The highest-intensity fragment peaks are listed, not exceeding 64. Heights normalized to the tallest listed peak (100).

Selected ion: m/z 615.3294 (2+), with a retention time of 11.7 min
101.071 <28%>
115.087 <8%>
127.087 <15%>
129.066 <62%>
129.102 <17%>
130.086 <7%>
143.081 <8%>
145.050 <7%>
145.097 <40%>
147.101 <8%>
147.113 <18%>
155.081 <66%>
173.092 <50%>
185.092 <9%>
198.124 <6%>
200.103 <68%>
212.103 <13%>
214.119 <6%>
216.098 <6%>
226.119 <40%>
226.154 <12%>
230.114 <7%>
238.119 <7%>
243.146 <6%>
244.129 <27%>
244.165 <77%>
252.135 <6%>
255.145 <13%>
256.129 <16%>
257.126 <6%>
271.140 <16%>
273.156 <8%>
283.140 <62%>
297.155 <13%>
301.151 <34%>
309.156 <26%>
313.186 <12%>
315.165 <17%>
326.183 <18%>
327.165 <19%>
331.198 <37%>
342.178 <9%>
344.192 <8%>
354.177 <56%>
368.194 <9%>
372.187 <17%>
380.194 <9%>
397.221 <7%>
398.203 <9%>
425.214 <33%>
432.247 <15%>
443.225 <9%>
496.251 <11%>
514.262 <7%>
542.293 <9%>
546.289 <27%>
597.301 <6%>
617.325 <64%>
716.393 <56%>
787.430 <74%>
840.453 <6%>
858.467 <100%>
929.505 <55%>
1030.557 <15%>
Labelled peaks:
- 147.113: y1
- 244.165: y2
- 331.198: y3
- 432.247: y4
- 546.289: y5
- 617.325: y6
- 716.393: y7
- 787.430: y8
- 858.467: y9
- 929.505: y10
- 1030.557: y11
- 129.066: b2
- 200.103: b3
- 301.151: b4
- 372.187: b5
- 443.225: b6
- 514.262: b7
- 129.102: y1-H2O
- 130.086: y1-NH3
- 226.154: y2-H2O
- 313.186: y3-H2O
- 840.453: y9-H2O
- 542.293: y12-H2O++
- 283.140: b4-H2O
- 354.177: b5-H2O
- 425.214: b6-H2O
- 496.251: b7-H2O
- 101.071: a2
- 273.156: a4
- 344.192: a5
- 115.087: int AA-CO
- 143.081: int AA
- 145.097: int AT-CO
- 155.081: int AT-H2O
- 173.092: int AT
- 185.092: int SP
- 214.119: int AAA
- 216.098: int NT
- 226.119: int AAT-H2O
- 244.129: int AAT
- 315.165: int AATA
Sequence: GAATAAAVANTSPK
Certainty: 0.99
Molecular formula: C51H88N16O19 | Theoretical neutral mass: 1228.6412 Da | Mass error: +2.5 ppm | Matched intensity: 84% | Bond coverage: 12 of 13 | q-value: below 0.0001 | Measured neutral mass: 1228.644 Da | Order not fixed by the main ion series: G1-A2

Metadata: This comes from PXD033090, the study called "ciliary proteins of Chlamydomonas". Organism: Chlamydomonas reinhardtii. The sample: strain: 21gr (CC-1690, mt+); genotype: wild type; material: cilia. The proteins were cleaved with trypsin. Instrument: Q Exactive HF (fragmentation by HCD).